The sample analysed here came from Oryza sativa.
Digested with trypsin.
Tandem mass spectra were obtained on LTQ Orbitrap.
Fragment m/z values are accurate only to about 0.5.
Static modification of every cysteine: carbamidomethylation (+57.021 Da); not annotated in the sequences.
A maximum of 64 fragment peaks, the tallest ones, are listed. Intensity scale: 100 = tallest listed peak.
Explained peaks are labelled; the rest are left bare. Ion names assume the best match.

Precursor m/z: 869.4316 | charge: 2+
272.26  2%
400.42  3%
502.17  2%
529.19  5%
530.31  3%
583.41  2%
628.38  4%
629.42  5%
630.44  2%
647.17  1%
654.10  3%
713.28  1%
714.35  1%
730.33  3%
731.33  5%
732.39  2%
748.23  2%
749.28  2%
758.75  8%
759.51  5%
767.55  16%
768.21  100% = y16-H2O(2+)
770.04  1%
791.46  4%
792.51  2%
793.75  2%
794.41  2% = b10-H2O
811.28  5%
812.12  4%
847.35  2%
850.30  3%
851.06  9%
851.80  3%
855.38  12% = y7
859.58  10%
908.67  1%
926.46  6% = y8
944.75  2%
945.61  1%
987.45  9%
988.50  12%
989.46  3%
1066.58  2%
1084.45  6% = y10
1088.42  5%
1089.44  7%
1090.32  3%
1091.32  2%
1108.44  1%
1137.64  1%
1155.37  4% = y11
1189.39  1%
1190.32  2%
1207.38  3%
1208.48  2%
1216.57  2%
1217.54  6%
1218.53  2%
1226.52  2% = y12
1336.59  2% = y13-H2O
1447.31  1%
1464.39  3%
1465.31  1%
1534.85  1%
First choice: AIGAAQAAGTAPDAYYAR
ID confidence: probable, 90%
PTMs: none
Chemical formula: C76H116N22O25
Calculated monoisotopic mass: 1736.8482 Da
Measured neutral mass: 1736.849 Da